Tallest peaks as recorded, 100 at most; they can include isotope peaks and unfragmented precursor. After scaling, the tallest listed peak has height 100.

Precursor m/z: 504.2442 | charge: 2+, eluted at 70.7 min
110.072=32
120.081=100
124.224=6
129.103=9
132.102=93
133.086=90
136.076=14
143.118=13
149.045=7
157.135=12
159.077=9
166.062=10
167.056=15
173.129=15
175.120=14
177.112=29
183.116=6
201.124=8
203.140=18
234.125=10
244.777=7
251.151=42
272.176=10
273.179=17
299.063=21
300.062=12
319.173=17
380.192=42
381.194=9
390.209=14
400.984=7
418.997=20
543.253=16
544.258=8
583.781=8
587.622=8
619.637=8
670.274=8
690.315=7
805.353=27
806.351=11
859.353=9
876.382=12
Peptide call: LHEYFDAL [99%]
Mods: none; Chemical formula: C48H66N10O14; Monoisotopic mass: 1006.4760 Da; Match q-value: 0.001; Neutral mass: 1006.474 Da; Termini: one end was not made by the enzyme; Residues the ladder does not order: L1-H2
Peak assignments: Imm-H (110.072) | Imm-F (120.081) | y_1 (132.102) | Imm-Y (136.076) | y_2 (203.140) | b_2 (251.151) | b_3 (380.192) | b_3 13C (381.194) | b_4 (543.253) | b_4 13C (544.258) | b_5 (690.315) | b_6 (805.353) | b_6 13C (806.351) | b_7 (876.382)

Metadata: The sample derives from Marchantia polymorpha. enzyme=trypsin. Fragmentation: HCD; instrument: Q Exactive.